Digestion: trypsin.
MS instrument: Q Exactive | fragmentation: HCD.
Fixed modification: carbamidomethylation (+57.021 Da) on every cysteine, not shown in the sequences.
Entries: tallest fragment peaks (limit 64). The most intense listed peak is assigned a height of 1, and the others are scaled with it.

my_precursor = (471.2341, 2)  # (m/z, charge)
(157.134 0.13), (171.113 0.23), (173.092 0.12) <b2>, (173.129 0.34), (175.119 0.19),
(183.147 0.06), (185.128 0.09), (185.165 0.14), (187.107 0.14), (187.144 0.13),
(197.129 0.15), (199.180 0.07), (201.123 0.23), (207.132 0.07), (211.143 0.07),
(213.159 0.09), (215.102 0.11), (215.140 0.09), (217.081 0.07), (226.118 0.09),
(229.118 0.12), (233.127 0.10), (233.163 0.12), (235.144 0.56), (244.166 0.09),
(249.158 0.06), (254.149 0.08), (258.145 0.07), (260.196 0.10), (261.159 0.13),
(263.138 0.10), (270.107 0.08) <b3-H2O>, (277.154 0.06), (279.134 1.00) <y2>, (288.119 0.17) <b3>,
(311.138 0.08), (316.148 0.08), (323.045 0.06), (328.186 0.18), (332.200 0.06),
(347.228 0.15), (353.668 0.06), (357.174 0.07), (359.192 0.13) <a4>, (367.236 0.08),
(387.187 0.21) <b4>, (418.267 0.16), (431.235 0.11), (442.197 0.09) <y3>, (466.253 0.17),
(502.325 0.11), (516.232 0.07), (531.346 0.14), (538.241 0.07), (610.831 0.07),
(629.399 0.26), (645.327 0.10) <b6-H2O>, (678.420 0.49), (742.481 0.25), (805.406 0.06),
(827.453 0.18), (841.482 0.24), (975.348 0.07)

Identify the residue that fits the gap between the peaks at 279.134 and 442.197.
They sit 163.063 apart, and that matches tyrosine (Y) (residue mass 163.063).

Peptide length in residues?
Number of residues: 8.

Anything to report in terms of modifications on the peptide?
No modification to report.

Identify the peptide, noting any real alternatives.
- ATDVLYPY | confident, 98%

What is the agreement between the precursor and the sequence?
Theoretical m/z = 471.2344, thus error = -0.6 ppm.

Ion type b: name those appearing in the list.
b2, b3 and b4.